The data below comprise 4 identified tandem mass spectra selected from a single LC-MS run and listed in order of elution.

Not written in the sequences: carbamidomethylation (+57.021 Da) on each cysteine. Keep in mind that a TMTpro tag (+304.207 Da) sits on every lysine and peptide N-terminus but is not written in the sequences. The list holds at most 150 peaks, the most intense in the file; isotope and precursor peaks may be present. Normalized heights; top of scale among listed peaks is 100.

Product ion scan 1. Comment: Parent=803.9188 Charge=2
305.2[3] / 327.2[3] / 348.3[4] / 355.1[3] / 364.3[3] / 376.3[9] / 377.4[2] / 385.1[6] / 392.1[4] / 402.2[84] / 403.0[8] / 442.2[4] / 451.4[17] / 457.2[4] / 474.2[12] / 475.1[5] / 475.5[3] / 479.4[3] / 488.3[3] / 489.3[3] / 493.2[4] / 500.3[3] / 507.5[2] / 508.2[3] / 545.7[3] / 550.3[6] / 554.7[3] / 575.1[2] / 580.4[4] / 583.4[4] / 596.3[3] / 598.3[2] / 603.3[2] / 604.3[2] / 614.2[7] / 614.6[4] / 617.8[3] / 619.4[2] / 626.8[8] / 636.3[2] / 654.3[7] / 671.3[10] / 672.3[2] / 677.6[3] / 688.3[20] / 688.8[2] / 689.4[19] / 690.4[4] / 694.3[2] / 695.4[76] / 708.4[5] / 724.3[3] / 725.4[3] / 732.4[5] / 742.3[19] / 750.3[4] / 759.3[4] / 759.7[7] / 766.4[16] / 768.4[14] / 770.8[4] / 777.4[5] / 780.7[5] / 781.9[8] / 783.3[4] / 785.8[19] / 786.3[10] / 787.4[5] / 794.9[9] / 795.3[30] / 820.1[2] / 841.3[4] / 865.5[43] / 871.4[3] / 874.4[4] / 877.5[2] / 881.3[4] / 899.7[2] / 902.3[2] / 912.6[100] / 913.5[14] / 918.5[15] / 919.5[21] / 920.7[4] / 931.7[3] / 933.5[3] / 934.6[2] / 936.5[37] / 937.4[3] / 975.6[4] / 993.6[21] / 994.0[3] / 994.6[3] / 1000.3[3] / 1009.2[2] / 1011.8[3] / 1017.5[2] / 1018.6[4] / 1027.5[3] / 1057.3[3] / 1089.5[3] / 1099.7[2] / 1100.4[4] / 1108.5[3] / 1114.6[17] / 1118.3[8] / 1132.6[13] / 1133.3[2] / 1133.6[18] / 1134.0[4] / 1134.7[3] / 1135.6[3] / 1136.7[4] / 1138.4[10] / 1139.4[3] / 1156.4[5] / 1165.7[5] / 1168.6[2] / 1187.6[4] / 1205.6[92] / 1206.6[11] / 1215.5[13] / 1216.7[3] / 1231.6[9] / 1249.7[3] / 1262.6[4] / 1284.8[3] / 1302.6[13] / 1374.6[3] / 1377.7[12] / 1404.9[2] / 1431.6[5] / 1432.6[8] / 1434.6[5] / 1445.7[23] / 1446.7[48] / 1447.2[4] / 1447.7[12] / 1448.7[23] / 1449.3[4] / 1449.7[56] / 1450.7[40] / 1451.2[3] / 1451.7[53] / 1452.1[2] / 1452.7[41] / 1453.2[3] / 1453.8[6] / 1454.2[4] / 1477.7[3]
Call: STSDAVAGPDGGLR - near certain, 99%
Modifications: only the fixed ones
Chemical formula: C60[13C]7H112N18[15N]2O25
Calculated monoisotopic mass: 1605.8283 Da
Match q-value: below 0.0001
Residues whose order the peaks leave open: P9-D10, G12-L13
Identified fragments:
* 912.6 = y(10)
* 1205.6 = b(10)
* 402.2 = y(4)
* 695.4 = b(4)
* 865.5 = b(6)
* 936.5 = b(7)
* 993.6 = b(8)
* 742.3 = y(8)
* 1114.6 = y(12)
* 766.4 = b(5)
* 918.5 = b(7)-H2O
* 913.5 = y(10) isotope
* 1215.5 = y(13)
* 1206.6 = b(10) isotope
* 671.3 = y(7)
* 794.9 = precursor-H2O²⁺
* 1432.6 = b(13)
* 654.3 = y(7)-NH3
* 493.2 = b(2)
* 975.6 = b(8)-H2O
* 1187.6 = b(10)-H2O
* 580.4 = b(3)
* 1262.6 = b(11)
* 937.4 = b(7) isotope
* 1027.5 = y(11)
* 364.3 = a(1)
* 672.3 = y(7) isotope

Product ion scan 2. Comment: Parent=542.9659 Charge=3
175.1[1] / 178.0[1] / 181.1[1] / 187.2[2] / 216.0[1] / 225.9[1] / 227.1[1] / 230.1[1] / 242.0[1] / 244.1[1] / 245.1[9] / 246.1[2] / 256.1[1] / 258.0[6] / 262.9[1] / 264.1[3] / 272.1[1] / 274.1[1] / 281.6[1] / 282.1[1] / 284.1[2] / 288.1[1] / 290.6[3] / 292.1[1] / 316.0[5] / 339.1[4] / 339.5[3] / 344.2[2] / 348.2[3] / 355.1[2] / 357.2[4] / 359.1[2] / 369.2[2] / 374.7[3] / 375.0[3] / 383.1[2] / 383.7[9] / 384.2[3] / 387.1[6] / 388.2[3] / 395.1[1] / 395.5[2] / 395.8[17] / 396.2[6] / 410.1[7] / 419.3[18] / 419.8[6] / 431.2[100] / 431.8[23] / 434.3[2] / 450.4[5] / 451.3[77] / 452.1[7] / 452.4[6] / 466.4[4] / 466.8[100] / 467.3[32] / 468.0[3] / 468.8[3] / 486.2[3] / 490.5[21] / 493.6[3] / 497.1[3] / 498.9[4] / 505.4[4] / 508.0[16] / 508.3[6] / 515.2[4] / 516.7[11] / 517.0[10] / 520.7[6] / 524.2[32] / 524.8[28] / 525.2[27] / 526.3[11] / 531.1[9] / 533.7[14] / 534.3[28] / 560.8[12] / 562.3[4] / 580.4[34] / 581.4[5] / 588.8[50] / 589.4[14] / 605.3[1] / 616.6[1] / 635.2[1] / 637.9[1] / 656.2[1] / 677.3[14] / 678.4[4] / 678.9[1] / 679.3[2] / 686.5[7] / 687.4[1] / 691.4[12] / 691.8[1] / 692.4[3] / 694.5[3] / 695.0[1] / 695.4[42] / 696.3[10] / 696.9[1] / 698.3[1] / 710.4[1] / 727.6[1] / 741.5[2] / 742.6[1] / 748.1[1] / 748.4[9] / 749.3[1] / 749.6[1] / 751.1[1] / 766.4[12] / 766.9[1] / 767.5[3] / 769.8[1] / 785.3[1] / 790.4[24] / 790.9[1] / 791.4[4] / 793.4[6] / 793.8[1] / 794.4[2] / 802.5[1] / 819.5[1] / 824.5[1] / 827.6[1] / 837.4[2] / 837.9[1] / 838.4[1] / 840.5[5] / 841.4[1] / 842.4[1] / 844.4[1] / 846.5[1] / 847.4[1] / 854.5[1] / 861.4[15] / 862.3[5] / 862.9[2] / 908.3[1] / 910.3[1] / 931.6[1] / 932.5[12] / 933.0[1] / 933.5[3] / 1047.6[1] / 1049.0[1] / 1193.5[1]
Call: EAGEVAADEK - near certain, 99%
Modifications: only the fixed ones
Chemical formula: C57[13C]14H117N13[15N]4O25
Calculated monoisotopic mass: 1625.8758 Da
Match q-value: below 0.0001
Residues whose order the peaks leave open: none
Identified fragments:
* 431.2 = b(6)²⁺
* 466.8 = b(7)²⁺
* 451.3 = y(1)
* 588.8 = b(9)²⁺
* 695.4 = y(3)
* 580.4 = y(2)
* 524.2 = b(8)²⁺
* 534.3 = a(3)
* 790.4 = b(5)
* 419.3 = y(5)²⁺
* 395.8 = b(5)²⁺
* 861.4 = b(6)
* 533.7 = y(7)²⁺
* 677.3 = y(3)-H2O
* 766.4 = y(4)
* 691.4 = b(4)
* 932.5 = b(7)
* 696.3 = y(3) isotope
* 748.4 = y(4)-H2O
* 383.7 = y(4)²⁺
* 862.3 = b(6) isotope
* 581.4 = y(2) isotope
* 505.4 = b(2)
* 348.2 = y(3)²⁺
* 434.3 = b(1)
* 749.3 = y(4)-H2O isotope

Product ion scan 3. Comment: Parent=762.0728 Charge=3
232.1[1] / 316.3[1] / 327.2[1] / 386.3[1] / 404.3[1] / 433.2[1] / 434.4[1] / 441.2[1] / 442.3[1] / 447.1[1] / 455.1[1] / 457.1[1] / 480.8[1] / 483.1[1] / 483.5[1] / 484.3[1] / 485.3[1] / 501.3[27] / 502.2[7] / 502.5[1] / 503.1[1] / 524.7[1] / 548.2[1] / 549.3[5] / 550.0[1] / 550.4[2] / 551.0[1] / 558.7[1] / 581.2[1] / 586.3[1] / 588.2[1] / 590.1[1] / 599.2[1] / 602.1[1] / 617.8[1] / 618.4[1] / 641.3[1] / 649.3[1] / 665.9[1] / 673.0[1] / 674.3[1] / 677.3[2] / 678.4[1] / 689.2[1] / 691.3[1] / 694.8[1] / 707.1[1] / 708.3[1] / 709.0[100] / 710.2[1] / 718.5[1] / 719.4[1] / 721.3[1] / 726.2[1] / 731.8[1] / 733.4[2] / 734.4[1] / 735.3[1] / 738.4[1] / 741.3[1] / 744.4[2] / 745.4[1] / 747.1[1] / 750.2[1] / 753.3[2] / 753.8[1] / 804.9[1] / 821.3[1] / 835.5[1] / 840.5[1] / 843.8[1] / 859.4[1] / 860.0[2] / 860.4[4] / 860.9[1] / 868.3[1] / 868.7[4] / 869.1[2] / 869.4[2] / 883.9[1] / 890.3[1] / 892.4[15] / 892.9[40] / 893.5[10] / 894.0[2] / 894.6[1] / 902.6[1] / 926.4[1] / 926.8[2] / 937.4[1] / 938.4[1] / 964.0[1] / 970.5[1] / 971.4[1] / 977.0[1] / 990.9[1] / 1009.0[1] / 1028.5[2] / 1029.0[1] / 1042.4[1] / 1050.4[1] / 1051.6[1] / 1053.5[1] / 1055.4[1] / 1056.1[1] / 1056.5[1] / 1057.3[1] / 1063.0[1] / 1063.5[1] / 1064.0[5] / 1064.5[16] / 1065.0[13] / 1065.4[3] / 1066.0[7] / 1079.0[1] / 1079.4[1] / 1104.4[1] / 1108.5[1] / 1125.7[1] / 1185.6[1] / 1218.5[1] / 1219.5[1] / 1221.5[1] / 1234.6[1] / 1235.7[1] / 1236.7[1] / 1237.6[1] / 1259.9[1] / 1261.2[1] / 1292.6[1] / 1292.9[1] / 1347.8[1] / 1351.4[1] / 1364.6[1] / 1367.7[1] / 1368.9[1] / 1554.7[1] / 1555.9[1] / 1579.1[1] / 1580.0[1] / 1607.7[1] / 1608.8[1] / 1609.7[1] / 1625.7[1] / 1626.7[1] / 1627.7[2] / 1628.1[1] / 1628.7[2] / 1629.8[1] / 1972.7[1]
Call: EDQPYLGEKDPATGR - very likely, 90%
Modifications: only the fixed ones
Chemical formula: C87[13C]14H160N22[15N]4O33
Calculated monoisotopic mass: 2283.1992 Da
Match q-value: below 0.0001
Residues whose order the peaks leave open: E1-D2, Q3-D10, P11-R15
Identified fragments:
* 892.9 = b(10)²⁺
* 501.3 = y(5)
* 502.2 = y(5) isotope
* 549.3 = b(2)
* 860.4 = y(13)-NH3²⁺
* 868.7 = y(13)²⁺

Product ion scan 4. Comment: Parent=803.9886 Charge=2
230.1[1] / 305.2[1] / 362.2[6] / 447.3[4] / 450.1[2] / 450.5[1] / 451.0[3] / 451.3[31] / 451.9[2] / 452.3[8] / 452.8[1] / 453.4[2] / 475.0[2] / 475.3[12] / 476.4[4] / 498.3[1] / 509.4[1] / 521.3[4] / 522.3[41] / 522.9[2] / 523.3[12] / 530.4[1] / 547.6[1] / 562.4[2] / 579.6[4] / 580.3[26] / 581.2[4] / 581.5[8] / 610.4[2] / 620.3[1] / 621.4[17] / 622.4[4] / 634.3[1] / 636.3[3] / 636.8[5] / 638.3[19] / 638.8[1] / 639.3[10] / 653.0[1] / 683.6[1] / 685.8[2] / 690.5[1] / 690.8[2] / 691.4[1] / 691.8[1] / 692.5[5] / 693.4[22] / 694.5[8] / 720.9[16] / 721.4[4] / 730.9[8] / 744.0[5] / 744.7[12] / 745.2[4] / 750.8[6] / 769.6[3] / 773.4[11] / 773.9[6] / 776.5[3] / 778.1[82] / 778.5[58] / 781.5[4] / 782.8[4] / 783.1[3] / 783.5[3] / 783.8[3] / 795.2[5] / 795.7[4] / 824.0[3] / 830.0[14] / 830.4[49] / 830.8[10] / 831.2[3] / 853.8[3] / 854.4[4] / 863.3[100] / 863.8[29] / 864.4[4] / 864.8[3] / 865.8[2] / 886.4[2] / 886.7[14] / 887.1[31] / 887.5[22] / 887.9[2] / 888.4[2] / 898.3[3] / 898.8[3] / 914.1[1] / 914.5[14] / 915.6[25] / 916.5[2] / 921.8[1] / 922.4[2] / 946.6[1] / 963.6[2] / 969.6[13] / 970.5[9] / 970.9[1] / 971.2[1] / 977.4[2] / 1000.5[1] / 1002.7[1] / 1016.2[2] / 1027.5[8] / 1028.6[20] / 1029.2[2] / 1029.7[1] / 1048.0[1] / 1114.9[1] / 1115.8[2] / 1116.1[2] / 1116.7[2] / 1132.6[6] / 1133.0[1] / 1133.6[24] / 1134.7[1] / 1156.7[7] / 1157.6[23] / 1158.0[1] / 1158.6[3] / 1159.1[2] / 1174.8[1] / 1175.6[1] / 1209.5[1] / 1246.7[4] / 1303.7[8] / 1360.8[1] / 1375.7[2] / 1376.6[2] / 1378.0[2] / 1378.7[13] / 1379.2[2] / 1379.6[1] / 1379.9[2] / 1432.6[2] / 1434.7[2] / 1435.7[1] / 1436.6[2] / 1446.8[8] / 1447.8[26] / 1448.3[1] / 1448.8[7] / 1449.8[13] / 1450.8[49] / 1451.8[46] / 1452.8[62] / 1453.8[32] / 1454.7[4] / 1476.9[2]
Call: GLYYLLEK - very likely, 90%
Modifications: only the fixed ones
Chemical formula: C65[13C]14H125N11[15N]4O19
Calculated monoisotopic mass: 1605.9627 Da
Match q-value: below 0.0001
Residues whose order the peaks leave open: Y4-L5
Identified fragments:
* 451.3 = y(1)
* 580.3 = y(2)
* 693.4 = y(3)
* 638.3 = b(3)
* 621.4 = b(3)-NH3
* 914.5 = b(5)
* 969.6 = y(5)
* 475.3 = b(2)
* 773.4 = a(4)
* 970.5 = y(5) isotope
* 1027.5 = b(6)
* 694.5 = y(3) isotope
* 1156.7 = b(7)
* 1132.6 = y(6)
* 362.2 = b(1)
* 581.2 = y(2) isotope
* 447.3 = a(2)
* 622.4 = b(3)-NH3 isotope
* 476.4 = b(2) isotope
* 783.5 = b(4)-H2O
* 610.4 = a(3)
* 562.4 = y(2)-H2O

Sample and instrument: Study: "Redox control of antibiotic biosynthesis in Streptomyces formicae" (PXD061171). The biological source of the sample is Streptomyces formicae. Sample conditions: material: whole-cell biomass; medium: SFM agar; time: 5 days growth. The proteins had been digested by trypsin. Instrument: Orbitrap Eclipse (fragmentation by CID). MS2 resolution: low (0.5 m/z tolerance).